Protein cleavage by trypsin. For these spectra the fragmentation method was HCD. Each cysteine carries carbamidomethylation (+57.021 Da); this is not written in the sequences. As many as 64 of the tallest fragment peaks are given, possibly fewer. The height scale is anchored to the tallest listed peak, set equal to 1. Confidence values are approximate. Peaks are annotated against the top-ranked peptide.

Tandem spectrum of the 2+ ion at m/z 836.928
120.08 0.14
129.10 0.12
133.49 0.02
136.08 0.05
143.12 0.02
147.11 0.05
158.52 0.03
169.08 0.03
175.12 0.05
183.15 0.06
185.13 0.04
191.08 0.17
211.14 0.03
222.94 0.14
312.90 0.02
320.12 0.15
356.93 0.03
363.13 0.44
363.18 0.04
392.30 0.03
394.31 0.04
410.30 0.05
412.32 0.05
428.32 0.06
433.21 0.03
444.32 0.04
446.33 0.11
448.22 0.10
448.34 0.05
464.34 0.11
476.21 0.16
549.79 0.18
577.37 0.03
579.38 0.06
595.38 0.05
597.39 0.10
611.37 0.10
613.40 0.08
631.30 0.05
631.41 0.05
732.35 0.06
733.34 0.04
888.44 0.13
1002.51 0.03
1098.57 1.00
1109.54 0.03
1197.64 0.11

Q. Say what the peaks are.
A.
- y1 +R, 175.12
- y5, 631.30
- y6 +T, 732.35
- y8 +GV, 888.44
- y10 +PL, 1098.57
- y10²⁺, 549.79
- y11 +V, 1197.64
- b1 +(carb)-F, 191.08
- b3 +GD, 363.13
- b4 +I, 476.21
- a4, 448.22
- int(PL-CO), 183.15
- int(PL), 211.14
- F immonium, 120.08

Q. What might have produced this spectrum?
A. (carb)-FGDIVPLGVTHMTSR
Estimated probability: 99%

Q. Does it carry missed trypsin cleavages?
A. None.

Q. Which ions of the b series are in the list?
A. b1, b3 and b4.